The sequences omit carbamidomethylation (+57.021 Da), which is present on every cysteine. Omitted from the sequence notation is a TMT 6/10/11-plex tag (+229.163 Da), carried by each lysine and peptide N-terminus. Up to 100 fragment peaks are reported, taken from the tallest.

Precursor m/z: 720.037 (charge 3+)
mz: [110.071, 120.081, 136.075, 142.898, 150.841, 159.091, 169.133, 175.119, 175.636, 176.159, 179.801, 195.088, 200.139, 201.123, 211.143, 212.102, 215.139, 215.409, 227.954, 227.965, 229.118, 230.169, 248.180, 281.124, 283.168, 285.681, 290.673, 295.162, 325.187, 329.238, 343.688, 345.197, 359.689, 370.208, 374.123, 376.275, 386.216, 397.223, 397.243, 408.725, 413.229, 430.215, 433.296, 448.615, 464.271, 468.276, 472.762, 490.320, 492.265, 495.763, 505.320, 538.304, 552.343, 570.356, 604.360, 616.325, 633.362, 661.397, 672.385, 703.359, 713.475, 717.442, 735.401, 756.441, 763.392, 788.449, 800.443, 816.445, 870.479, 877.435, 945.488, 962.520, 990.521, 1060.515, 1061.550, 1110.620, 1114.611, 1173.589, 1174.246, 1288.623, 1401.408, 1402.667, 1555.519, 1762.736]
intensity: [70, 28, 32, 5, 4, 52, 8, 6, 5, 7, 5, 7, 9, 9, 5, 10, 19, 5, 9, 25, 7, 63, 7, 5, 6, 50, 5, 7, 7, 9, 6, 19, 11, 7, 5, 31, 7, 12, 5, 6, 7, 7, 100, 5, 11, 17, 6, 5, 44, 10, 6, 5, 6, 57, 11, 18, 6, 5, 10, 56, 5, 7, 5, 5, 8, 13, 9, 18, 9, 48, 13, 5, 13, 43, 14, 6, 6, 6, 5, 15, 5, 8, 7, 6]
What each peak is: y1 +K 376.28, y2 +G 433.30, y3 +H 570.36, y3^2+ 285.68, y4 +W 756.44, y5 +N 870.48, b1 +D 345.20, b2 +F 492.27, b4 +PN 703.36, b5 +I 816.45, b6 +E 945.49, b7 +D 1060.52, b8 +L 1173.59, b9 +D 1288.62, b10 +N 1402.67, y3-18 552.34, y4-17^2+ 370.21, a2 464.27, a5 788.45, HG internal 195.09, DL-28 internal 201.12, PN internal 212.10, DL internal 229.12, PNI internal 325.19, immonium H 110.07, immonium F 120.08, immonium W 159.09, intact tag 230.17
Best candidate: DFPNIEDLDNWHGK
Confidence: 99%
Lower-ranked matches: none found
PTMs: only the fixed ones | Molecular formula: C92[13C]8H146N22[15N]2O29 | Cleavages seen: 12 of 13 | Protein match: transketolase (Tkt, Q9VHN7) | Residues: 249-262 | Protein's organism: Drosophila melanogaster | Measured neutral mass: 2157.089 Da

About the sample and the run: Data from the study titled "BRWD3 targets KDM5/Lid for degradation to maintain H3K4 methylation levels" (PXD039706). Biological source: Drosophila melanogaster. The study asks how the Cul4-DDB1 substrate receptor BRWD3 controls H3K4 methylation in Drosophila. Anti-HA immunoprecipitates from embryos expressing BRWD3-HA and from Oregon-R control embryos (three biological replicates each) were TMT-labelled, pooled and analysed together to find BRWD3 interactors. Proteins were cut into peptides with trypsin. Fragmentation: HCD; instrument: Orbitrap Fusion.